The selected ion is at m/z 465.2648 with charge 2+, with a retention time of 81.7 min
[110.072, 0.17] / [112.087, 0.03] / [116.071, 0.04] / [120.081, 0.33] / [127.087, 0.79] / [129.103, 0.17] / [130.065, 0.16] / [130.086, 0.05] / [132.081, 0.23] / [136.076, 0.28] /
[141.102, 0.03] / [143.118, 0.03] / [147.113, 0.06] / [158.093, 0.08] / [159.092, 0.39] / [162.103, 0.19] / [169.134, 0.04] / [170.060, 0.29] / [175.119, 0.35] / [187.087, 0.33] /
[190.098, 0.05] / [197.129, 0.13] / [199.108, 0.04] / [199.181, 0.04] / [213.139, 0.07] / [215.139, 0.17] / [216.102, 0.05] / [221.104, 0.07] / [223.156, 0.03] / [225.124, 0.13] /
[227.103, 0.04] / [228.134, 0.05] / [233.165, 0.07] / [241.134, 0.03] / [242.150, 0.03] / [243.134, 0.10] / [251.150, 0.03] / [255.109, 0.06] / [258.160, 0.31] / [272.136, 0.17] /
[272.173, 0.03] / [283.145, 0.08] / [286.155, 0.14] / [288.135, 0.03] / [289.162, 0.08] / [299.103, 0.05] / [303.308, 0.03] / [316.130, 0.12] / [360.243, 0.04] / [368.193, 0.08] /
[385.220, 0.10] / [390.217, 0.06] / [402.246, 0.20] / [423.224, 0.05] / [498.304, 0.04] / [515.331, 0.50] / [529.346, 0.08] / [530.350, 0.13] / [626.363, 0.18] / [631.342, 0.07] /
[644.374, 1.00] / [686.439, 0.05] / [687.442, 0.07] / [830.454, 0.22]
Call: VWEILNR (very high)
PTMs: none
Elemental formula: C43H68N12O11
Monoisotopic mass: 928.5131 Da
Mass error: +2.1 ppm
Explained intensity: 48%
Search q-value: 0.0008
Neutral mass: 928.515 Da
Matched peaks: {"112.087": "imm R-17", "158.093": "y1-17", "159.092": "imm W", "175.119": "y1", "215.139": "int(EI-28)", "225.124": "int(EI-18)", "228.134": "int(LN)", "243.134": "int(EI)", "258.160": "a2", "272.136": "y2-17", "286.155": "b2", "288.135": "int(WE-28)", "289.162": "y2", "316.130": "int(WE)", "385.220": "y3-17", "402.246": "y3", "498.304": "y4-17", "515.331": "y4", "626.363": "y5-18", "644.374": "y5", "830.454": "y6"}

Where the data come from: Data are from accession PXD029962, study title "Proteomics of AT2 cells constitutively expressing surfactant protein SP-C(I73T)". Biological source: Mus musculus. Sample details: strain: C57BL/6J; material: isolated lung alveolar type 2 cells; genotype: Sftpc I73T knock-in (I73T/CreERT). The proteins had been digested by trypsin. Spectra were recorded on Q Exactive HF using HCD fragmentation.